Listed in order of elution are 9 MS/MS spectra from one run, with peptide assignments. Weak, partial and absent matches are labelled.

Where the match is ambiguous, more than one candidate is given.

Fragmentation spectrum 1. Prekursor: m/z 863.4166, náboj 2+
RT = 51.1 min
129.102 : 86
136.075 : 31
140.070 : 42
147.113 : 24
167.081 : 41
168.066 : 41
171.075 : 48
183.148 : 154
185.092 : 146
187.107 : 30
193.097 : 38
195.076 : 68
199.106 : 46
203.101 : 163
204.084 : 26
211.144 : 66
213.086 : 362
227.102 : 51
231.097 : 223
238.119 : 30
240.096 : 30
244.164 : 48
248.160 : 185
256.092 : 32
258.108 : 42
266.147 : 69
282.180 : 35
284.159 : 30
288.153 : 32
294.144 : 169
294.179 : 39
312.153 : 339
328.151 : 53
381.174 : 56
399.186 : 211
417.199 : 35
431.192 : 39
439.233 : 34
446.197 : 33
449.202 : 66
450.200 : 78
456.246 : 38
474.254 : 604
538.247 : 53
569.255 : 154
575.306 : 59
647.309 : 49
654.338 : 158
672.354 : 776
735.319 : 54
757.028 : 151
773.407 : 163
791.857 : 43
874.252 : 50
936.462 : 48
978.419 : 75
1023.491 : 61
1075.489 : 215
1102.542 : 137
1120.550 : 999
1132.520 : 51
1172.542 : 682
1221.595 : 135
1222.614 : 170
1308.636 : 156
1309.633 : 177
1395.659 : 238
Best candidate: ETVSSTPSYTPTPETK as its M+1 isotope
How sure: 0.99
Formula: C74H117N17O30; Calculated monoisotopic mass: 1723.8152 Da
Assigned peaks: y1 147.11, y2 248.16, y4 474.25, y5 575.31, y6 672.35, y7 773.41, y8 936.46, y9 1023.49, y10 1120.55, y11 1221.60, y12 1308.64, y13 1395.66, b2 231.10, b4 417.20, y1-H2O 129.10, y4-H2O 456.25, y6-H2O 654.34, y10-H2O 1102.54, b2-H2O 213.09, b3-H2O 312.15, b4-H2O 399.19, b11-H2O 1132.52, a2 203.10, int PS-H2O 167.08, int PS 185.09, int VS 187.11, int TP 199.11, int PE 227.10, int TVS 288.15, int TPE 328.15, int TPSY 449.20, imm. Y 136.08, y12 isotope 1309.63

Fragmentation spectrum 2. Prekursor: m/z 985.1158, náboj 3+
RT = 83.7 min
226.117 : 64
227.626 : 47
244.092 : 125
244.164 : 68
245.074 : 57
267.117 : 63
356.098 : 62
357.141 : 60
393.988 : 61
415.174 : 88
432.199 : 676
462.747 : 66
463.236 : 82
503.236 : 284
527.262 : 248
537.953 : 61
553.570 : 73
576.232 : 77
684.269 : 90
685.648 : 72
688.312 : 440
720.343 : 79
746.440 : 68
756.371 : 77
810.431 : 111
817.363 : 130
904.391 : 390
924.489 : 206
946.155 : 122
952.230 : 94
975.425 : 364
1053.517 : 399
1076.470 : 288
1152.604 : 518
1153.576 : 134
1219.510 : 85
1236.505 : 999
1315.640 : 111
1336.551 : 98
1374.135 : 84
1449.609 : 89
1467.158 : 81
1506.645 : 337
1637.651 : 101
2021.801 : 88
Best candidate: AGIKPEDVNEVYMGNVC(cam)TASEGQAPC(cam)R as its M+1 isotope
How sure: 0.99
Formula: C121H194N36O44S3; Calculated monoisotopic mass: 2951.3212 Da
Assigned peaks: y3 432.20, y4 503.24, y6 688.31, y7 817.36, y8 904.39, y9 975.43, y10 1076.47, y11 1236.51, y13 1449.61, y14 1506.65, y15 1637.65, b8 810.43, b9 924.49, b9 2+ 462.75, b10 1053.52, b10 2+ 527.26, b11 1152.60, b12 1315.64, y3-NH3 415.17, int NE 244.09, int ED 245.07

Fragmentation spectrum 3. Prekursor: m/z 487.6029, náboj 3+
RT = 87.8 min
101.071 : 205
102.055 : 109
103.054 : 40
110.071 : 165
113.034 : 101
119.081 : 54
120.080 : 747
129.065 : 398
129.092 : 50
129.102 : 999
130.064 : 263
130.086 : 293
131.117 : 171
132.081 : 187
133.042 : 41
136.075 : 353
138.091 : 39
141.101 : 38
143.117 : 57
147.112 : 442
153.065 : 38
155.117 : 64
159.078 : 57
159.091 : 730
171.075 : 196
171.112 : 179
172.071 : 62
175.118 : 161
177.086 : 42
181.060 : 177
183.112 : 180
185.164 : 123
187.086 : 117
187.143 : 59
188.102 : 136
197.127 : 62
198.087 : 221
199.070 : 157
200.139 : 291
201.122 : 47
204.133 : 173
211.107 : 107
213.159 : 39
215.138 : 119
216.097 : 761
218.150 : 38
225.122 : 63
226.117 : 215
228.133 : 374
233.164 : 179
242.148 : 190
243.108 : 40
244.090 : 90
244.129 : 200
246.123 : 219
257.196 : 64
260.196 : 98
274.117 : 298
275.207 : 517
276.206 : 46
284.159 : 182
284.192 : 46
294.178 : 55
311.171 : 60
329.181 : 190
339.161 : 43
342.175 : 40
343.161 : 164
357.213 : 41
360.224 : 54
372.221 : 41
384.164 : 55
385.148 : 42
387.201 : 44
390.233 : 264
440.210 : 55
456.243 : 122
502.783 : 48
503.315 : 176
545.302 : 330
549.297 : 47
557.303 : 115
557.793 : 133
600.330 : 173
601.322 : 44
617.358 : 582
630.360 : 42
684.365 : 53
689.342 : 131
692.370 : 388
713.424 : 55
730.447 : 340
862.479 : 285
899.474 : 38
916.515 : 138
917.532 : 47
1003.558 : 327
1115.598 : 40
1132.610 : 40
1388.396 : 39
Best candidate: TNLQSWLNLDKK as its M+1 isotope
How sure: 0.99
Formula: C65H106N18O20; Calculated monoisotopic mass: 1458.7831 Da
Assigned peaks: y1 147.11, y2 275.21, y3 390.23, y4 503.32, y5 617.36, y6 730.45, y7 916.52, y8 1003.56, b2 216.10, b3 329.18, y1-H2O 129.10, y1-NH3 130.09, y2-H2O 257.20, y3-H2O 372.22, y5-NH3 600.33, y6-NH3 713.42, y6-NH3 2+ 357.21, y9-H2O 2+ 557.30, y9-NH3 2+ 557.79, b2-H2O 198.09, b2-NH3 199.07, b3-H2O 311.17, b4-NH3 440.21, a2 188.10, int NLD 343.16, int SWL 387.20, int LNLD 456.24, imm. Q 101.07, imm. W 159.09

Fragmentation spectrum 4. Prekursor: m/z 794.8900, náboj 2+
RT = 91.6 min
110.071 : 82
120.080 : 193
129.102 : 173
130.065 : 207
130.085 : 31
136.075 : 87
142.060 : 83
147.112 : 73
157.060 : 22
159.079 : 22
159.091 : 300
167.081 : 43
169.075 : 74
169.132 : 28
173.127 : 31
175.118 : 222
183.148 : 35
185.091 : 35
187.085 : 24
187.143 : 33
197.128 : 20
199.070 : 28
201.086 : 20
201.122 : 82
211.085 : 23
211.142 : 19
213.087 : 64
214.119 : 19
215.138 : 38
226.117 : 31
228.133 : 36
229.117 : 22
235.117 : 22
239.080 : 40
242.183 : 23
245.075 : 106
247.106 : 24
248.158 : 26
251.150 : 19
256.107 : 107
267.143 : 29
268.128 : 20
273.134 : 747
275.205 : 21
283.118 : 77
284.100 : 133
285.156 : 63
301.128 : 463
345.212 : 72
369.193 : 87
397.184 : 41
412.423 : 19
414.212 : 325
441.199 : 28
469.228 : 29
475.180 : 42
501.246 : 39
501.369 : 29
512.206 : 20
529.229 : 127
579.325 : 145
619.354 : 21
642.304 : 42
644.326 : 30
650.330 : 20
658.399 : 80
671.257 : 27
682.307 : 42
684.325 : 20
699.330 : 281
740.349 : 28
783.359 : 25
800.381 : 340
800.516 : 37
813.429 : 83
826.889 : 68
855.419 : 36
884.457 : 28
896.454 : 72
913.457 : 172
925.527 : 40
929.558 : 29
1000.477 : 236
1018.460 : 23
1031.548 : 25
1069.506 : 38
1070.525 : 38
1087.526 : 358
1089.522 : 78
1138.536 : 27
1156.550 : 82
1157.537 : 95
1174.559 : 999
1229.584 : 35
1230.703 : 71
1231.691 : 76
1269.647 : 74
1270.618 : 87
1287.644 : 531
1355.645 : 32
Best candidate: NWLSSSLTGLC(cam)GHR as its M+1 isotope
How sure: 0.99
Formula: C67H106N22O21S; Calculated monoisotopic mass: 1586.7624 Da
Assigned peaks: y1 175.12, y3 369.19, y4 529.23, y5 642.30, y6 699.33, y7 800.38, y8 913.46, y10 1087.53, y11 1174.56, y12 1287.64, y12 2+ 644.33, b2 301.13, b3 414.21, b4 501.25, y4-NH3 512.21, y6-NH3 682.31, y7-NH3 783.36, y10-H2O 1069.51, y11-H2O 1156.55, y11-NH3 1157.54, y12-H2O 1269.65, y12-NH3 1270.62, b2-H2O 283.12, b2-NH3 284.10, b3-NH3 397.18, a2 273.13, int LS-CO 173.13, int LT-CO 187.14, int LT-H2O 197.13, int LS 201.12, int LT 215.14, imm. H 110.07, imm. W 159.09

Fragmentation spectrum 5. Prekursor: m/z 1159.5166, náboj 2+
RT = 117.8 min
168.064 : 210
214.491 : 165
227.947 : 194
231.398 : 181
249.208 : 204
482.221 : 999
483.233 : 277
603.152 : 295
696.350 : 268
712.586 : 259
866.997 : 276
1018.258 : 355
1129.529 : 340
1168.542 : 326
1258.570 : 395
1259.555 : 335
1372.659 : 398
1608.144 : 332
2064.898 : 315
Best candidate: EVC(cam)SNNNQLEWTNFVDGYK as its M+1 isotope
How sure: 0.55
Assigned peaks: y4 482.22, y9 1129.53, y10 1258.57

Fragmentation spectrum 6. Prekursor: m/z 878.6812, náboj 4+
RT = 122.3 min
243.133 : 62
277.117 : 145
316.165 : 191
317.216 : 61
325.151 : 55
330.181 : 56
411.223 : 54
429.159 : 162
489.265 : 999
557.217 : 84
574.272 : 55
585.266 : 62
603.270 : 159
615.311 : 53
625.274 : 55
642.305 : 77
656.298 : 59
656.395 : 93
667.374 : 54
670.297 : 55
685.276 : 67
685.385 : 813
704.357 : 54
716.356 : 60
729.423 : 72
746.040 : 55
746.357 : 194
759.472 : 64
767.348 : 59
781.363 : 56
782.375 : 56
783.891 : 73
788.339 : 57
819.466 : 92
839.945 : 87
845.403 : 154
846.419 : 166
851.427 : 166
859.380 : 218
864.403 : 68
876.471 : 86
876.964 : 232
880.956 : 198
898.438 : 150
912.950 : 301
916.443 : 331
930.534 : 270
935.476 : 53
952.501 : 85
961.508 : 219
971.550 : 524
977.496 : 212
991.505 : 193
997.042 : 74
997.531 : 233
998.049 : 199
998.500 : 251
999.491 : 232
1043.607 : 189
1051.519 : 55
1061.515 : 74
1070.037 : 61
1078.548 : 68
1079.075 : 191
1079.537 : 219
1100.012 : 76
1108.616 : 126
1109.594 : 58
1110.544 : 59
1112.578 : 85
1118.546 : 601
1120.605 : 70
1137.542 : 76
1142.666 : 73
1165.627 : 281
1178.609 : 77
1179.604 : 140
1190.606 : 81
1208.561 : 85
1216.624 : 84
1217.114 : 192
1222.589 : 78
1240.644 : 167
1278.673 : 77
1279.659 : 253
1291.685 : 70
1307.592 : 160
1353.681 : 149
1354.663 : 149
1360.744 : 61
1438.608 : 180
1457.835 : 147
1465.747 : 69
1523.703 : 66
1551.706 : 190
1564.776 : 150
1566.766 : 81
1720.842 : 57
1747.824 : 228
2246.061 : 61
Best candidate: TLEC(cam)VIEAYPVPSEDQITWTHENIPVPSSAK as its M+1 isotope
How sure: 0.90
Formula: C156H240N38O52S; Calculated monoisotopic mass: 3509.7025 Da
Assigned peaks: y5 489.27, y7 685.39, y11 1178.61, y12 1279.66, y13 1465.75, y14 1566.77, y14 2+ 783.89, y19 2+ 1070.04, y20 2+ 1118.55, y20 3+ 746.04, y22 2+ 1216.62, b5 603.27, b6 716.36, b7 845.40, b8 916.44, y7-H2O 667.37, b5-H2O 585.27, b8-H2O 898.44, b9-H2O 1061.52, b12-H2O 1354.66, int PSED 429.16, int PSEDQ 557.22, int PSEDQI 670.30, y11 isotope 1179.60

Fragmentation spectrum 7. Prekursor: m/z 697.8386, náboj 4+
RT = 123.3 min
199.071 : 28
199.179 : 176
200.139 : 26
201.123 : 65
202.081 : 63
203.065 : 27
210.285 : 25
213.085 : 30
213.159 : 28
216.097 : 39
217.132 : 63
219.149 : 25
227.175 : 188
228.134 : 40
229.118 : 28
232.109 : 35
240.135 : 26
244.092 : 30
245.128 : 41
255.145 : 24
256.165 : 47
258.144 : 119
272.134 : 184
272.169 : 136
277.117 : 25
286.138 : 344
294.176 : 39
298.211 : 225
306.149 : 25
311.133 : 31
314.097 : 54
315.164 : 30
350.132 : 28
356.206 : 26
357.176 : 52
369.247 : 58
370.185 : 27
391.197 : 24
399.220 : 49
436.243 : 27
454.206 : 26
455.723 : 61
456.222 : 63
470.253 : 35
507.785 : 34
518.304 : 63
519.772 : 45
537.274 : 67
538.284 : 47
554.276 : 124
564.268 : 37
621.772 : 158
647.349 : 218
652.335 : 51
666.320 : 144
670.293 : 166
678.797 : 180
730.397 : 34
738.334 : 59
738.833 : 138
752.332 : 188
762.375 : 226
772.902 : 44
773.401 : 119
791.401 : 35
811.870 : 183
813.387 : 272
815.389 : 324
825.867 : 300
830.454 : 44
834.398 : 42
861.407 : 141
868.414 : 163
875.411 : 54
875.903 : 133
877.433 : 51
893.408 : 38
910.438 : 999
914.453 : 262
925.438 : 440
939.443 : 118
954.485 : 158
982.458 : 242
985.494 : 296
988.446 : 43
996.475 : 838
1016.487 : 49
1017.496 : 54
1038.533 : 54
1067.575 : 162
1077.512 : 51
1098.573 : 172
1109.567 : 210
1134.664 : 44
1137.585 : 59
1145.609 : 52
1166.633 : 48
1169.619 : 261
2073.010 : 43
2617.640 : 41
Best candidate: RDPWDSVRN(deam)DNFFVKPFESQFR as its M+1 isotope
How sure: 0.90
Formula: C127H179N35O37; Calculated monoisotopic mass: 2786.3201 Da
Assigned peaks: y4 537.27, y5 666.32, y6 813.39, y7 910.44, y7 2+ 455.72, y8 1038.53, y8 2+ 519.77, y9 1137.59, y12 2+ 773.40, y13 3+ 554.28, b2 272.13, b5 670.29, b9 2+ 564.27, b10 2+ 621.77, b11 2+ 678.80, b12 2+ 752.33, b13 2+ 825.87, b14 2+ 875.41, b15 2+ 939.44, y7-NH3 893.41, y7 2+ isotope 456.22

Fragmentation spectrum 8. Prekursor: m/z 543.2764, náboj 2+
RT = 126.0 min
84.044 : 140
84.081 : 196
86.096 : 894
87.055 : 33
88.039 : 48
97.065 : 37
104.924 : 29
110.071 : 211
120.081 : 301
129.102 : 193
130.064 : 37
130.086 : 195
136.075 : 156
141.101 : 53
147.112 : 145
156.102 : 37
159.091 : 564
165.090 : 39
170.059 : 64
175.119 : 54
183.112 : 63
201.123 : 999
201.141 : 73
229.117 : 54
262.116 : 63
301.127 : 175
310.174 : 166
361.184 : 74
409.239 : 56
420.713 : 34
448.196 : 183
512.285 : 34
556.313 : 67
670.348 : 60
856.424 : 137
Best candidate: DLWNFVYK as its M+1 isotope
How sure: 0.99
Formula: C54H73N11O13; Calculated monoisotopic mass: 1083.5389 Da
Assigned peaks: y1 147.11, y2 310.17, y3 409.24, y4 556.31, y5 670.35, y6 856.42, b2 229.12, y1-H2O 129.10, y1-NH3 130.09, a1 88.04, a2 201.12, int NF 262.12, int WN 301.13, int NFV 361.18, int WNF 448.20, imm. K-NH3 84.08, imm. L/I 86.10, imm. N 87.06, imm. F 120.08, imm. Y 136.08, imm. W 159.09

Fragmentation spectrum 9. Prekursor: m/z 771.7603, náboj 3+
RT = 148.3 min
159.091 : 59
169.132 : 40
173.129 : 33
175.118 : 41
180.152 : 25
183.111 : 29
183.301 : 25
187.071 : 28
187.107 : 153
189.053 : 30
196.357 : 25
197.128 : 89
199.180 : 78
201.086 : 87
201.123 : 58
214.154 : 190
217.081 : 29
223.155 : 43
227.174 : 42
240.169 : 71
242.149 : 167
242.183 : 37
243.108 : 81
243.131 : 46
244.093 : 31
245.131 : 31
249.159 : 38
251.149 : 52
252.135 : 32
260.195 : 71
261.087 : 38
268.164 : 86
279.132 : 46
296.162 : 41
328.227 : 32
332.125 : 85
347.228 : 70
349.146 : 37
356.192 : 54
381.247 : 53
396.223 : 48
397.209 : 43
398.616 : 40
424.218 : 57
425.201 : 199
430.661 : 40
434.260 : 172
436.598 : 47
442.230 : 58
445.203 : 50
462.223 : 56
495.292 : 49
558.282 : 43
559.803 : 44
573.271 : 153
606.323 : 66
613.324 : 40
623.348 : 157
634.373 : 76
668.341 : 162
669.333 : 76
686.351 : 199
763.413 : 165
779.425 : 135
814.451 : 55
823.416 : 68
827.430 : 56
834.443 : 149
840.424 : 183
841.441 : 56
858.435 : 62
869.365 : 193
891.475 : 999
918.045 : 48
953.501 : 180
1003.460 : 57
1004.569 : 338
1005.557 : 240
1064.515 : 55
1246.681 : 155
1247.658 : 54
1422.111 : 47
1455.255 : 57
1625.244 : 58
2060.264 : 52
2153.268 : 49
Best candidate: QIAEMLPGILN(deam)QLGAESLSSLK
How sure: 0.50
Competing matches: QIAEMLPGILNQLGAESLSSLK as its M+1 isotope (0.30); QIAEMLPGILNQ(deam)LGAESLSSLK (0.10)
A deamidated peptide is hard to tell from a heavier isotope of the unmodified one.
Assigned peaks, taking the likeliest candidate: y2 260.20, y3 347.23, y4 434.26, y6 634.37, y7 763.41, y8 834.44, y9 891.48, y10 1004.57, y12 1247.66, y16 2+ 814.45, b2 242.15, b4 442.23, b5 573.27, b6 686.35, b8 840.42, b9 953.50, b3-NH3 296.16, b4-H2O 424.22, b4-NH3 425.20, b6-H2O 668.34, b6-NH3 669.33, b8-NH3 823.42, a2 214.15, int SL-CO 173.13, int SL-H2O 183.11, int IL-CO 199.18, int AE 201.09, int SL 201.12, int ES 217.08, int IL 227.17, int N(deam)Q 244.09, int ML 245.13, int EM 261.09, int LPG 268.16, int AEM 332.13, int LPGI 381.25

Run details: Sample: Mytilus edulis. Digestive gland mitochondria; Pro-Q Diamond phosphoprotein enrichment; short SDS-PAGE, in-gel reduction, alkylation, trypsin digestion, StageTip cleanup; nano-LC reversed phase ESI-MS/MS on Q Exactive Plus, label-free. Sample details: material: digestive gland mitochondria; extract: phosphoprotein enrichment; treatment: normoxic control. The sample was digested using trypsin.